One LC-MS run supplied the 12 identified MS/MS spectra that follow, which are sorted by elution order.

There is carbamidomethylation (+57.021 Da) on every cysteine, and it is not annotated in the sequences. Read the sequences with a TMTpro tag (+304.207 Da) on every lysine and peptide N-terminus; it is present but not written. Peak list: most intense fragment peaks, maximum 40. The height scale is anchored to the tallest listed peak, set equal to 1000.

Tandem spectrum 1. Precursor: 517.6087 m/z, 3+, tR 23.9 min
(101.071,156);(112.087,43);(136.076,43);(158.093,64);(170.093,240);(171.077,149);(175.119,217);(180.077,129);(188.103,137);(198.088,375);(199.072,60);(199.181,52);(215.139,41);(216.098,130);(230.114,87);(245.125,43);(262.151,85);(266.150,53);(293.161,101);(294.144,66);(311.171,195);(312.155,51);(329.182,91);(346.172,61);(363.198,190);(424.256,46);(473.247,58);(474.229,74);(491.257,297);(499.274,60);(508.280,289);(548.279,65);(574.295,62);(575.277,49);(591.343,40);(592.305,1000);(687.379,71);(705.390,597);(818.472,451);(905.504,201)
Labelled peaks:
y1 +R: 175.119
y2 +S: 262.151
b3 +QSA: 591.343
y1-17: 158.093
y2-17: 245.125
immonium Q: 101.071
immonium R-17: 112.087
Candidates: {"QSAASPSENLSR": "90%"}
Mass error: +1.4 ppm
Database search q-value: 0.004
Order taken from the database: Q1-A3, A4-L10

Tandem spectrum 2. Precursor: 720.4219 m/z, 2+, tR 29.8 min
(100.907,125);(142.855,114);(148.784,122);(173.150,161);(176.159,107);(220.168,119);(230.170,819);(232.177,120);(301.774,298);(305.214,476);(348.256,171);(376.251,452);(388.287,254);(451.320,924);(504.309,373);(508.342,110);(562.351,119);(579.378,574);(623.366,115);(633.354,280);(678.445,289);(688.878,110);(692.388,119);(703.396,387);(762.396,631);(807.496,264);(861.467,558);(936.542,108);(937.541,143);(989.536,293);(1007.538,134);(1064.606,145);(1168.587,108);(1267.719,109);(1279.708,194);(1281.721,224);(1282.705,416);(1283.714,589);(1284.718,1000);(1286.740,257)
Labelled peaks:
y1 +K: 451.320
y2 +Q: 579.378
y3 +V: 678.445
y4 +E: 807.496
y5 +E: 936.542
y6 +Q: 1064.606
b1 +A: 376.251
b2 +Q: 504.309
b3 +E: 633.354
b4 +E: 762.396
b5 +V: 861.467
b6 +Q: 989.536
y2-17: 562.351
a1: 348.256
whole tag: 305.214
Candidates: {"AQEEVQK": "99%"}
Mass error: +1.1 ppm
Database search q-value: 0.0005
Order taken from the database: none

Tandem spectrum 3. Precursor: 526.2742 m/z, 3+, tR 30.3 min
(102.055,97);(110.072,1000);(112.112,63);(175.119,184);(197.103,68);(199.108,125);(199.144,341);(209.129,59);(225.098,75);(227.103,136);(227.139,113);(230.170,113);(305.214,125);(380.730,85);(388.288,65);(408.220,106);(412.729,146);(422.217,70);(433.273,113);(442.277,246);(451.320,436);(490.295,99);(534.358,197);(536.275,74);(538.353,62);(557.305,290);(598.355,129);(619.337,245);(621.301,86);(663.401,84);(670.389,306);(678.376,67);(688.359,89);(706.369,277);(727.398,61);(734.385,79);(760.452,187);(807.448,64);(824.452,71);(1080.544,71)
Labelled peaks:
y1 +R: 175.119
y5: 621.301
y6 +L: 734.385
b1 +Q: 433.273
b2 +G: 490.295
b3 +E: 619.337
b4 +S: 706.369
b5^2 +H: 422.217
b7^2 +LD: 536.275
y4-64: 442.277
y5-64: 557.305
y6-64: 670.389
y7-64: 807.448
y10-64: 1080.544
b4-18: 688.359
a4: 678.376
immonium E: 102.055
immonium H: 110.072
whole tag: 305.214
Candidates: {"QGESHLDAM(+15.99)LR": "99%"}
Mass error: +0.5 ppm
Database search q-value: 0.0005
Order taken from the database: A8-L10

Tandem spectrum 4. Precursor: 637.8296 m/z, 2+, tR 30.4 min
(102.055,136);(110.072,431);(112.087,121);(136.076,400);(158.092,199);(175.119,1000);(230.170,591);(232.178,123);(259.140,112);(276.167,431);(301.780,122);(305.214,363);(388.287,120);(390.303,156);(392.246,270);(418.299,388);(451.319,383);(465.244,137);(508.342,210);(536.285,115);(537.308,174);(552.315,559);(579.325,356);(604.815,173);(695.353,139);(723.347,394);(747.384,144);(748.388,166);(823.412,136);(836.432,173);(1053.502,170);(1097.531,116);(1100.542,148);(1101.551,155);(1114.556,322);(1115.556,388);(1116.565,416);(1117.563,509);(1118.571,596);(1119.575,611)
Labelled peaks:
y1 +R: 175.119
y2 +T: 276.167
y4 +IY: 552.315
b1 +S: 392.246
b4 +SED: 723.347
b5 +I: 836.432
b7 +YT: 1100.542
y1-17: 158.092
y2-17: 259.140
a4: 695.353
immonium E: 102.055
immonium R-17: 112.087
immonium Y: 136.076
whole tag: 305.214
b7 13C: 1101.551
Candidates: {"SSEDIYTR": "99%"}
Mass error: -2.2 ppm
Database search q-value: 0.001
Order taken from the database: S2-D4

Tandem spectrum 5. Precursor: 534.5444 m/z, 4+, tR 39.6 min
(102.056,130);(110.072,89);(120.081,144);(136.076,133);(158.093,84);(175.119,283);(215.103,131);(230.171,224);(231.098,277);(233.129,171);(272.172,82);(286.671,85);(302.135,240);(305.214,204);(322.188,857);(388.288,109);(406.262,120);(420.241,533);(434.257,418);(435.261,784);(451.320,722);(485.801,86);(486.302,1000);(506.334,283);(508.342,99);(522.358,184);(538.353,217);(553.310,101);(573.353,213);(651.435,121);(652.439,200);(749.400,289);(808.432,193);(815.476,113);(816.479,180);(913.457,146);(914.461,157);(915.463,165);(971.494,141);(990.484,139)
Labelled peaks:
y1 +K: 451.320
y2 +A: 522.358
y8^2: 573.353
b1 +D: 420.241
immonium E: 102.056
whole tag: 305.214
Candidates: {"DPTQEDPREVAAAK": "90%"}
Mass error: -1.4 ppm
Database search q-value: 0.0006
Order taken from the database: P2-D6, P7-A12

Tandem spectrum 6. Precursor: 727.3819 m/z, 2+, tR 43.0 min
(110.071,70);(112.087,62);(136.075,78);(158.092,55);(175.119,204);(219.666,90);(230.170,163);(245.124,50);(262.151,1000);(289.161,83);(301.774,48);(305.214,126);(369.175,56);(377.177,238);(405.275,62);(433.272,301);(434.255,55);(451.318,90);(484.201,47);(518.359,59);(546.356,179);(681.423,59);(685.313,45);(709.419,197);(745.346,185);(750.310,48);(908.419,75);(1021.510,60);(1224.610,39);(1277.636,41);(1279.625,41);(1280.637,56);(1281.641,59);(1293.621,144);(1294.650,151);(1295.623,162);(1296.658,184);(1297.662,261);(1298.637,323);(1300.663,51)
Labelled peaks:
y1 +R: 175.119
y2 +S: 262.151
y3 +D: 377.177
y7: 745.346
b1 +Q: 433.272
b2 +I: 546.356
b3 +Y: 709.419
y1-17: 158.092
y2-17: 245.124
a1: 405.275
a2: 518.359
a3: 681.423
PGVD internal: 369.175
PGVDD internal: 484.201
immonium R-17: 112.087
immonium Y: 136.075
whole tag: 305.214
Candidates: {"QIYPGVDDSR": "99%"}
Mass error: -2.8 ppm
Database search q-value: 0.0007
Order taken from the database: P4-D7

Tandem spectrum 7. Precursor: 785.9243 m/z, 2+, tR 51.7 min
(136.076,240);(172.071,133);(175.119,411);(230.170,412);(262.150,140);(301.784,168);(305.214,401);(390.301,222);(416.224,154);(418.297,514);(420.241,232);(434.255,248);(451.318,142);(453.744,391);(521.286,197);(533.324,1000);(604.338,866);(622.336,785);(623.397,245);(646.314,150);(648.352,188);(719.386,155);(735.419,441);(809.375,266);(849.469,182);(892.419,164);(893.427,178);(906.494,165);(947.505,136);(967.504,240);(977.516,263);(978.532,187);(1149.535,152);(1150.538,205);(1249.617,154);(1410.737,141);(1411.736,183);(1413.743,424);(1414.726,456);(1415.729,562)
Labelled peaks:
y1 +R: 175.119
y2 +S: 262.150
y5 +IQT: 604.338
b1 +E: 434.255
b6: 967.504
immonium Y: 136.076
whole tag: 305.214
Candidates: {"EIAAYDIQTSR": "90%"}
Mass error: +1.1 ppm
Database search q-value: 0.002
Order taken from the database: I2-D6, I7-T9

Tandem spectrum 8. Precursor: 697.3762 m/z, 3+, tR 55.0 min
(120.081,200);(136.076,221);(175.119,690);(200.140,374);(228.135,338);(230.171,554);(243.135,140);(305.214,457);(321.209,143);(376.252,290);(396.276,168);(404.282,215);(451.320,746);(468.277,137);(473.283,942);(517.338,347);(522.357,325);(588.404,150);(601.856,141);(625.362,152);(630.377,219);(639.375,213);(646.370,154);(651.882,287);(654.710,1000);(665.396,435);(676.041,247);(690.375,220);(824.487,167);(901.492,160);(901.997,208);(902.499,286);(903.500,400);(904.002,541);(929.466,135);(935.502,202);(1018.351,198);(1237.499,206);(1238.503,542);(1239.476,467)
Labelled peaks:
y1 +R: 175.119
y4^2 +LAK: 396.276
y6^2 +LE: 517.338
y8^2 +ED: 639.375
y8-18^2: 630.377
precursor-64^3: 676.041
whole tag: 305.214
Candidates: {"M(+15.99)M(+15.99)VDEDLELAKR": "90%"}
Mass error: +1.1 ppm
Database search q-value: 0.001
Order taken from the database: M1-D4, E5-D6, L7-E8, L9-K11

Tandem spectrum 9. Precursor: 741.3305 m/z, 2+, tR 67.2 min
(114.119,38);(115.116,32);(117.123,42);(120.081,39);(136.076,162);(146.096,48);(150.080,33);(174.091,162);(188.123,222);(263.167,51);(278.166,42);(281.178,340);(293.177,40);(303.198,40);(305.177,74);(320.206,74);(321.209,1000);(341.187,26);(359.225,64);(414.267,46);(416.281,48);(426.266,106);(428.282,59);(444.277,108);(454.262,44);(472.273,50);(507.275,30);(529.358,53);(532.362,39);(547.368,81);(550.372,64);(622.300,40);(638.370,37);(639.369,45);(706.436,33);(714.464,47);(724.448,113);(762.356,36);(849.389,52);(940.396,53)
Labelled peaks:
b2 +SD: 507.275
b3 +D: 622.300
b6 +GTC: 940.396
b5-18: 762.356
immonium F: 120.081
immonium Y: 136.076
Candidates: {"SDDGTCVYNF": "90%"}
Mass error: -0.0 ppm
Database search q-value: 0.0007
Order taken from the database: S1-D2, G4-C6, V7-F10

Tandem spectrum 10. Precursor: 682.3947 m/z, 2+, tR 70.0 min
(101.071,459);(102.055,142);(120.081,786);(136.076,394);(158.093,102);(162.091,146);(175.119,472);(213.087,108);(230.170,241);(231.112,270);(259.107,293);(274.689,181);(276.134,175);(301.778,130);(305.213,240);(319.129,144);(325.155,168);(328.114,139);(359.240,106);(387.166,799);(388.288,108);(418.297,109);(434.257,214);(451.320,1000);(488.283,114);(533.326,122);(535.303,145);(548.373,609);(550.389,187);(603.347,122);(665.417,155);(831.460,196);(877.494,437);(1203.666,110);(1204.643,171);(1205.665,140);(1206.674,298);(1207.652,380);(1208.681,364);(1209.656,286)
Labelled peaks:
y1 +R: 175.119
y3 +LA: 359.240
y4 +E: 488.283
y7 +ITE: 831.460
b1 +I: 418.297
b2 +D: 533.326
y1-17: 158.093
immonium E: 102.055
whole tag: 305.213
Candidates: {"IDITEELAR": "90%"}
Mass error: +5.1 ppm
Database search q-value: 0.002
Order taken from the database: I3-E5, L7-A8

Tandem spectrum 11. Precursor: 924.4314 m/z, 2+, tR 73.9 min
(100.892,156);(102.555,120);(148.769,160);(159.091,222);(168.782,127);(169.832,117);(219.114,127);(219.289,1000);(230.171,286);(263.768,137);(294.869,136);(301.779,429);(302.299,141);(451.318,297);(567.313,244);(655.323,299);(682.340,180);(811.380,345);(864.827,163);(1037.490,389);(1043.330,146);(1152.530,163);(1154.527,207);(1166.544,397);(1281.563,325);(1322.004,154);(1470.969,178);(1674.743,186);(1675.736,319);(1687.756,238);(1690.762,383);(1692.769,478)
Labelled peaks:
y8: 1037.490
y9 +E: 1166.544
y10 +D: 1281.563
b2 +FD: 567.313
b3 +D: 682.340
b4 +E: 811.380
b8^2: 655.323
immonium W: 159.091
Candidates: {"FDDEIRNDNWGY": "90%"}
Mass error: +1.9 ppm
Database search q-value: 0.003
Order taken from the database: F1-D2, I5-D8, N9-Y12

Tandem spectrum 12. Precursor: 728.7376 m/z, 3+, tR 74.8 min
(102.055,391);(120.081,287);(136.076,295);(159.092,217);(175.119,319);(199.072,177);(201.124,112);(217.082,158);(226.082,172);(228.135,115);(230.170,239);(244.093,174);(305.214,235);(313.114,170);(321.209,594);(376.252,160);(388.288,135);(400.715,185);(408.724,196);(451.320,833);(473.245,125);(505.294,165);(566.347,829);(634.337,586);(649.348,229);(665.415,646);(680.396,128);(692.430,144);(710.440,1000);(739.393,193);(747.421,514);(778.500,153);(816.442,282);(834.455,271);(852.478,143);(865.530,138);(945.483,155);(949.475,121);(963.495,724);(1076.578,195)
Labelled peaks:
y1 +K: 451.320
y2 +D: 566.347
y3 +V: 665.415
y4 +L: 778.500
y5 +S: 865.530
b1 +A: 376.252
b2 +E: 505.294
b3 +E: 634.337
b4 +L: 747.421
b5 +S: 834.455
b6 +E: 963.495
b7 +L: 1076.578
b5-18: 816.442
b6-18: 945.483
SE-18 internal: 199.072
LS internal: 201.124
SE internal: 217.082
NE-18 internal: 226.082
LN internal: 228.135
NE internal: 244.093
immonium E: 102.055
whole tag: 305.214
Candidates: {"AEELSELNESLVDK": "99%"}
Mass error: +4.2 ppm
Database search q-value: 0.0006
Order taken from the database: N8-E9

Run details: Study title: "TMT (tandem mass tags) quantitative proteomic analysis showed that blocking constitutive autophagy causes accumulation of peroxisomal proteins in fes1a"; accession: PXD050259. Species: Arabidopsis thaliana. The study asks how autophagy contributes to acquired thermotolerance in Arabidopsis lacking the HSP70 co-chaperone FES1a. atg7 and atg7 fes1a seedlings were heat-acclimated, exposed to lethal heat stress and allowed to recover for 24 h, with unstressed seedlings as controls, in three biological replicates. Proteomes were compared by TMT quantitative proteomics. Recorded for this sample: material: seedlings; medium: MS solid medium. Enzyme: trypsin. Data were collected with HCD fragmentation on Q Exactive HF.